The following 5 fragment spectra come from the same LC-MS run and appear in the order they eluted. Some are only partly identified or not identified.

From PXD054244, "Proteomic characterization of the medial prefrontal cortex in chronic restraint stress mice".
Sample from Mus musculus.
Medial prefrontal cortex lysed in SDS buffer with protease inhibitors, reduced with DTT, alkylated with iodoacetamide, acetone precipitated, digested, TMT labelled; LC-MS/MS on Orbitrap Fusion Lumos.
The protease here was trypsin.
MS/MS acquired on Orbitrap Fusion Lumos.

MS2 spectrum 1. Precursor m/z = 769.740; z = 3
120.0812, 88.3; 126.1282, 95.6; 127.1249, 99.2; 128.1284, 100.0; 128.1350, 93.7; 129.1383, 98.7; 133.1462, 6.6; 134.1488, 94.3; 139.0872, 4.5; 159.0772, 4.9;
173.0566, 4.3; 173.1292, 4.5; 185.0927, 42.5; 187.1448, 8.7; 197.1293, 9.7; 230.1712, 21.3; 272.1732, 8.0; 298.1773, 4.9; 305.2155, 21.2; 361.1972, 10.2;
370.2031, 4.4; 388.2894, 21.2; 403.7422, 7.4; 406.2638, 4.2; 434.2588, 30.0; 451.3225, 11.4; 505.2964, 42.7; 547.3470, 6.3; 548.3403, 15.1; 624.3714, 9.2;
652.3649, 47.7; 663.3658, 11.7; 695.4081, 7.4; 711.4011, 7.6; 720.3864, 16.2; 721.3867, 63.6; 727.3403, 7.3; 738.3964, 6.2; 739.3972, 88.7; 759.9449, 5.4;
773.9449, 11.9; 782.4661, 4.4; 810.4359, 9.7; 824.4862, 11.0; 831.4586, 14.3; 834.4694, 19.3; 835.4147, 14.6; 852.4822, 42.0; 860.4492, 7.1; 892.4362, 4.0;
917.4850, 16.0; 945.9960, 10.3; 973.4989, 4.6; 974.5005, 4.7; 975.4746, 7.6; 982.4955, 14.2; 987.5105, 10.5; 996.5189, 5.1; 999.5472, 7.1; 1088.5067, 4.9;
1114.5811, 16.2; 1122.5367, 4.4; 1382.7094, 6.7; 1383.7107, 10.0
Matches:
  LPEGVPQPARM(ox)PYISDKHPR with an M+3 precursor (30%)
  LP(ox)EGVPQPARMPYISDKHPR with an M+3 precursor (5%)
  LPEGVP(ox)QPARMPYISDKHPR with an M+3 precursor (5%)
  LPEGVPQP(ox)ARMPYISDKHPR with an M+3 precursor (5%)
The site of the modification is ambiguous.
Peak assignments (best match):
120.0812, 88.3 <?>; 126.1282, 95.6 <?>; 127.1249, 99.2 <?>; 128.1284, 100.0 <?>; 128.1350, 93.7 <?>; 129.1383, 98.7 <?>; 133.1462, 6.6 <?>; 134.1488, 94.3 <?>; 139.0872, 4.5 <?>; 159.0772, 4.9 <?>;
173.0566, 4.3 <?>; 173.1292, 4.5 <?>; 185.0927, 42.5 <?>; 187.1448, 8.7 <?>; 197.1293, 9.7 <?>; 230.1712, 21.3 <?>; 272.1732, 8.0 <y(2)>; 298.1773, 4.9 <?>; 305.2155, 21.2 <?>; 361.1972, 10.2 <y(6)-18^2>;
370.2031, 4.4 <y(6)^2>; 388.2894, 21.2 <?>; 403.7422, 7.4 <?>; 406.2638, 4.2 <?>; 434.2588, 30.0 <?>; 451.3225, 11.4 <?>; 505.2964, 42.7 <?>; 547.3470, 6.3 <?>; 548.3403, 15.1 <?>; 624.3714, 9.2 <?>;
652.3649, 47.7 <y(5)>; 663.3658, 11.7 <?>; 695.4081, 7.4 <?>; 711.4011, 7.6 <?>; 720.3864, 16.2 <?>; 721.3867, 63.6 <?>; 727.3403, 7.3 <?>; 738.3964, 6.2 <?>; 739.3972, 88.7 <y(6)>; 759.9449, 5.4 <?>;
773.9449, 11.9 <?>; 782.4661, 4.4 <?>; 810.4359, 9.7 <?>; 824.4862, 11.0 <?>; 831.4586, 14.3 <?>; 834.4694, 19.3 <y(7)-18>; 835.4147, 14.6 <?>; 852.4822, 42.0 <y(7)>; 860.4492, 7.1 <?>; 892.4362, 4.0 <?>;
917.4850, 16.0 <?>; 945.9960, 10.3 <y(16)-17^2>; 973.4989, 4.6 <?>; 974.5005, 4.7 <y(17)-17^2>; 975.4746, 7.6 <?>; 982.4955, 14.2 <?>; 987.5105, 10.5 <?>; 996.5189, 5.1 <?>; 999.5472, 7.1 <?>; 1088.5067, 4.9 <?>;
1114.5811, 16.2 <?>; 1122.5367, 4.4 <?>; 1382.7094, 6.7 <?>; 1383.7107, 10.0 <?>

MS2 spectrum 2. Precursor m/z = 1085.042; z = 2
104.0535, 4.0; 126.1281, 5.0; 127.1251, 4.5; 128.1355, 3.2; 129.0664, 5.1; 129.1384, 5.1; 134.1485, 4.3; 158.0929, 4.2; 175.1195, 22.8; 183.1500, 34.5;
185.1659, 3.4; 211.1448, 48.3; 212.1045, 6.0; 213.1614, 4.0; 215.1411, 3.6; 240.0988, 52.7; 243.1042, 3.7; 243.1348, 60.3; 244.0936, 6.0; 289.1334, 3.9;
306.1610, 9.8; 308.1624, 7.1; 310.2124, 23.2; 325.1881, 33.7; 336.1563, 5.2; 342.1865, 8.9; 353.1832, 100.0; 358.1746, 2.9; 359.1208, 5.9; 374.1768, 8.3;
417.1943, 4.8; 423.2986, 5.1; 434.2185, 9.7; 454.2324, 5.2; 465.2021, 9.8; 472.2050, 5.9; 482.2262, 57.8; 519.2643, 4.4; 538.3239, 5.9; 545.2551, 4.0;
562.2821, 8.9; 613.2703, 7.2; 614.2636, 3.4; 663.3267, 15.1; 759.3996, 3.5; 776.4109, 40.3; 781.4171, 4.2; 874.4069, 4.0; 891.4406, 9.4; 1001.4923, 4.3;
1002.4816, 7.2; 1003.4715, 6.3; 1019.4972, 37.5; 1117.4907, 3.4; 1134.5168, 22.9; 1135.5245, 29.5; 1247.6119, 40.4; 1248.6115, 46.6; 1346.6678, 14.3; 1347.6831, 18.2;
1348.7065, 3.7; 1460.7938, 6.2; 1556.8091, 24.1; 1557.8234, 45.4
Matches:
  QQ(-nh3)LEMPLVLDQDLTQQMR (55%)
  Q(-nh3)QLEMPLVLDQDLTQQMR (20%)
The site of the modification is ambiguous.
Peak assignments (best match):
104.0535, 4.0 <Imm-M>; 126.1281, 5.0 <?>; 127.1251, 4.5 <?>; 128.1355, 3.2 <?>; 129.0664, 5.1 <?>; 129.1384, 5.1 <?>; 134.1485, 4.3 <?>; 158.0929, 4.2 <y(1)-17>; 175.1195, 22.8 <y(1)>; 183.1500, 34.5 <internal PL-28>;
185.1659, 3.4 <internal LV-28>; 211.1448, 48.3 <internal PL>; 212.1045, 6.0 <a(2)>; 213.1614, 4.0 <internal LV>; 215.1411, 3.6 <internal LT>; 240.0988, 52.7 <b(2)>; 243.1042, 3.7 <?>; 243.1348, 60.3 <internal LE>; 244.0936, 6.0 <internal DQ>; 289.1334, 3.9 <y(2)-17>;
306.1610, 9.8 <y(2)>; 308.1624, 7.1 <?>; 310.2124, 23.2 <internal PLV>; 325.1881, 33.7 <a(3)>; 336.1563, 5.2 <b(3)-17>; 342.1865, 8.9 <internal MPL>; 353.1832, 100.0 <b(3)>; 358.1746, 2.9 <internal TQQ>; 359.1208, 5.9 <internal DQD>; 374.1768, 8.3 <internal LEM>;
417.1943, 4.8 <y(3)-17>; 423.2986, 5.1 <internal PLVL>; 434.2185, 9.7 <y(3)>; 454.2324, 5.2 <a(4)>; 465.2021, 9.8 <b(4)-17>; 472.2050, 5.9 <internal LDQD>; 482.2262, 57.8 <b(4)>; 519.2643, 4.4 <?>; 538.3239, 5.9 <internal PLVLD>; 545.2551, 4.0 <y(4)-17>;
562.2821, 8.9 <y(4)>; 613.2703, 7.2 <b(5)>; 614.2636, 3.4 <?>; 663.3267, 15.1 <y(5)>; 759.3996, 3.5 <?>; 776.4109, 40.3 <y(6)>; 781.4171, 4.2 <?>; 874.4069, 4.0 <y(7)-17>; 891.4406, 9.4 <y(7)>; 1001.4923, 4.3 <y(8)-18>;
1002.4816, 7.2 <y(8)-17>; 1003.4715, 6.3 <?>; 1019.4972, 37.5 <y(8)>; 1117.4907, 3.4 <y(9)-17>; 1134.5168, 22.9 <y(9)>; 1135.5245, 29.5 <y(9)+i>; 1247.6119, 40.4 <y(10)>; 1248.6115, 46.6 <y(10)+i>; 1346.6678, 14.3 <y(11)>; 1347.6831, 18.2 <?>;
1348.7065, 3.7 <?>; 1460.7938, 6.2 <?>; 1556.8091, 24.1 <y(13)>; 1557.8234, 45.4 <y(13)+i>

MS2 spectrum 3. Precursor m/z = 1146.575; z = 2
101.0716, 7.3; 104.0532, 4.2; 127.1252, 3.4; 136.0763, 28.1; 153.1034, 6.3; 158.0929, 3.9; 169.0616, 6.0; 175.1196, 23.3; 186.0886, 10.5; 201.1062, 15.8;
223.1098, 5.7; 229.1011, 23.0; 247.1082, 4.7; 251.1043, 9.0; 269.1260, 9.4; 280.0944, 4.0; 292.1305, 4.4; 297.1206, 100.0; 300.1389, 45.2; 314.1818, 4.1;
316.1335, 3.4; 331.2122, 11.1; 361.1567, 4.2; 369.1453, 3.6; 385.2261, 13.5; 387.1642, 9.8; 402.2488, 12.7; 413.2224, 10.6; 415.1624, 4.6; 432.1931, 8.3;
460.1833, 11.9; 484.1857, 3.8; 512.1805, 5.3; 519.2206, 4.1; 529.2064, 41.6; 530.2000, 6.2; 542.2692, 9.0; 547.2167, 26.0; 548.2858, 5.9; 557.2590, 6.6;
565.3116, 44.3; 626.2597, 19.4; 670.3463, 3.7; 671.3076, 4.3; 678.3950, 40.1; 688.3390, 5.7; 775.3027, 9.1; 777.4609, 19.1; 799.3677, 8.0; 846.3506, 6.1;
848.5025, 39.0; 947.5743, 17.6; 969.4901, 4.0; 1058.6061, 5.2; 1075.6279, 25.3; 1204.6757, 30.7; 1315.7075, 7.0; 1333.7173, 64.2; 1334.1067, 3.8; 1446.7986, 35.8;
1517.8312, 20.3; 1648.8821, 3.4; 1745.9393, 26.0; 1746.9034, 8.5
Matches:
  QGQ(-nh3)YSPMAIEEQVAVIYAGVR (55%)
  Q(-nh3)GQYSPMAIEEQVAVIYAGVR (15%)
The site of the modification is ambiguous.
Peak assignments (best match):
101.0716, 7.3 <a(1)>; 104.0532, 4.2 <Imm-M>; 127.1252, 3.4 <?>; 136.0763, 28.1 <Imm-Y>; 153.1034, 6.3 <?>; 158.0929, 3.9 <a(2)>; 169.0616, 6.0 <b(2)-17>; 175.1196, 23.3 <y(1)>; 186.0886, 10.5 <b(2)>; 201.1062, 15.8 <internal PM-28>;
223.1098, 5.7 <internal YS-28>; 229.1011, 23.0 <internal PM>; 247.1082, 4.7 <?>; 251.1043, 9.0 <internal YS>; 269.1260, 9.4 <a(3)>; 280.0944, 4.0 <b(3)-17>; 292.1305, 4.4 <internal YAG>; 297.1206, 100.0 <b(3)>; 300.1389, 45.2 <internal PMA>; 314.1818, 4.1 <y(3)-17>;
316.1335, 3.4 <internal SPM>; 331.2122, 11.1 <y(3)>; 361.1567, 4.2 <?>; 369.1453, 3.6 <?>; 385.2261, 13.5 <y(4)-17>; 387.1642, 9.8 <?>; 402.2488, 12.7 <y(4)>; 413.2224, 10.6 <internal PMAI>; 415.1624, 4.6 <?>; 432.1931, 8.3 <a(4)>;
460.1833, 11.9 <b(4)>; 484.1857, 3.8 <?>; 512.1805, 5.3 <?>; 519.2206, 4.1 <a(5)>; 529.2064, 41.6 <b(5)-18>; 530.2000, 6.2 <?>; 542.2692, 9.0 <internal PMAIE>; 547.2167, 26.0 <b(5)>; 548.2858, 5.9 <y(5)-17>; 557.2590, 6.6 <?>;
565.3116, 44.3 <y(5)>; 626.2597, 19.4 <b(6)-18>; 670.3463, 3.7 <?>; 671.3076, 4.3 <internal PMAIEE>; 678.3950, 40.1 <y(6)>; 688.3390, 5.7 <?>; 775.3027, 9.1 <b(7)>; 777.4609, 19.1 <y(7)>; 799.3677, 8.0 <?>; 846.3506, 6.1 <b(8)>;
848.5025, 39.0 <y(8)>; 947.5743, 17.6 <y(9)>; 969.4901, 4.0 <?>; 1058.6061, 5.2 <y(10)-17>; 1075.6279, 25.3 <y(10)>; 1204.6757, 30.7 <y(11)>; 1315.7075, 7.0 <y(12)-18>; 1333.7173, 64.2 <y(12)>; 1334.1067, 3.8 <?>; 1446.7986, 35.8 <y(13)>;
1517.8312, 20.3 <y(14)>; 1648.8821, 3.4 <y(15)>; 1745.9393, 26.0 <y(16)>; 1746.9034, 8.5 <?>

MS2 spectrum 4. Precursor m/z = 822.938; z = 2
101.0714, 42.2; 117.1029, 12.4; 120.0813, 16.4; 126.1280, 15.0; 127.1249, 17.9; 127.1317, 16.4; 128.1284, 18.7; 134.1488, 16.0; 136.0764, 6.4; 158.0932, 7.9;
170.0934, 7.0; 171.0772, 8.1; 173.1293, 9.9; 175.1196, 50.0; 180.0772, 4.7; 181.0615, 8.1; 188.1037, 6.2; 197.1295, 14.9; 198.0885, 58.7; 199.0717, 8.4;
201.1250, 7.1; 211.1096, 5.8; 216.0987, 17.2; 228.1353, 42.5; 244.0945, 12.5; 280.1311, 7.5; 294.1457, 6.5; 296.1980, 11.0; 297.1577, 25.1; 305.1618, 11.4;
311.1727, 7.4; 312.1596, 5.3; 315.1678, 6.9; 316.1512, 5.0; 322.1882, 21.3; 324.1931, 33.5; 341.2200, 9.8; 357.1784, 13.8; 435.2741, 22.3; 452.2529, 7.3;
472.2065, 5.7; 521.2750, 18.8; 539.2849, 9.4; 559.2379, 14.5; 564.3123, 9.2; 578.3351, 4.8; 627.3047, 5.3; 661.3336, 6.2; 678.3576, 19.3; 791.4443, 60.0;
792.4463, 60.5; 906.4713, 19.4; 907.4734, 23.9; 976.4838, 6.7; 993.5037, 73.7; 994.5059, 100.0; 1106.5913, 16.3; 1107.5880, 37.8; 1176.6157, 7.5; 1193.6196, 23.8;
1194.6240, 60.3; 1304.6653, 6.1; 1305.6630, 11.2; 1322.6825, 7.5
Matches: no peptide assigned

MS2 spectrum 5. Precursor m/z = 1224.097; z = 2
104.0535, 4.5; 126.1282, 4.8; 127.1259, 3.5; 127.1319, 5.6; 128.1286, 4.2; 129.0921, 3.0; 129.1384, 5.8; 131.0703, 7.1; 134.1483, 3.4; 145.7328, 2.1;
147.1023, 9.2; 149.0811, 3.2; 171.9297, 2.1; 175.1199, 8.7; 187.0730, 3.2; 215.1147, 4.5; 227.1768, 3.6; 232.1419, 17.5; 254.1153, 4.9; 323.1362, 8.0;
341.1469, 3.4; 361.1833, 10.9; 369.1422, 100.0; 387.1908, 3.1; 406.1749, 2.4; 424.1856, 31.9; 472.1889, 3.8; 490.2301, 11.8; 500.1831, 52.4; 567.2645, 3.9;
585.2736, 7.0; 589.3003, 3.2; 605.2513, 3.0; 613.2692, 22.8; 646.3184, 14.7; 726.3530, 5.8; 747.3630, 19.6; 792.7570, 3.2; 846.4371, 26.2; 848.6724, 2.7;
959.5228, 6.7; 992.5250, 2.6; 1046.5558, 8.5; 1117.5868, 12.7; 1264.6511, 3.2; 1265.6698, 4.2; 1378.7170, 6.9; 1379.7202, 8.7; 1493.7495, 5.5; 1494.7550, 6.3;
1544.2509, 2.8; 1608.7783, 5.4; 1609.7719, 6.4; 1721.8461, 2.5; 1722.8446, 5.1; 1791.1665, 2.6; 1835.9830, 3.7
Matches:
  Q(-nh3)AADMILLDDNFASIVTGVEEGR (65%)
  AQ(-nh3)ADMILLDDNFASIVTGVEEGR (5%)
These differ by one swap of neighbours.
Peak assignments (best match):
104.0535, 4.5 <Imm-M>; 126.1282, 4.8 <?>; 127.1259, 3.5 <?>; 127.1319, 5.6 <?>; 128.1286, 4.2 <?>; 129.0921, 3.0 <?>; 129.1384, 5.8 <?>; 131.0703, 7.1 <?>; 134.1483, 3.4 <?>; 145.7328, 2.1 <?>;
147.1023, 9.2 <?>; 149.0811, 3.2 <?>; 171.9297, 2.1 <?>; 175.1199, 8.7 <y(1)>; 187.0730, 3.2 <internal AD>; 215.1147, 4.5 <y(2)-17>; 227.1768, 3.6 <internal IL>; 232.1419, 17.5 <y(2)>; 254.1153, 4.9 <b(3)>; 323.1362, 8.0 <?>;
341.1469, 3.4 <a(4)>; 361.1833, 10.9 <y(3)>; 369.1422, 100.0 <b(4)>; 387.1908, 3.1 <internal TGVE>; 406.1749, 2.4 <?>; 424.1856, 31.9 <?>; 472.1889, 3.8 <a(5)>; 490.2301, 11.8 <y(4)>; 500.1831, 52.4 <b(5)>; 567.2645, 3.9 <?>;
585.2736, 7.0 <a(6)>; 589.3003, 3.2 <y(5)>; 605.2513, 3.0 <?>; 613.2692, 22.8 <b(6)>; 646.3184, 14.7 <y(6)>; 726.3530, 5.8 <b(7)>; 747.3630, 19.6 <y(7)>; 792.7570, 3.2 <?>; 846.4371, 26.2 <y(8)>; 848.6724, 2.7 <?>;
959.5228, 6.7 <y(9)>; 992.5250, 2.6 <?>; 1046.5558, 8.5 <y(10)>; 1117.5868, 12.7 <y(11)>; 1264.6511, 3.2 <y(12)>; 1265.6698, 4.2 <?>; 1378.7170, 6.9 <y(13)>; 1379.7202, 8.7 <y(13)+i>; 1493.7495, 5.5 <y(14)>; 1494.7550, 6.3 <y(14)+i>;
1544.2509, 2.8 <?>; 1608.7783, 5.4 <y(15)>; 1609.7719, 6.4 <y(15)+i>; 1721.8461, 2.5 <y(16)>; 1722.8446, 5.1 <?>; 1791.1665, 2.6 <?>; 1835.9830, 3.7 <?>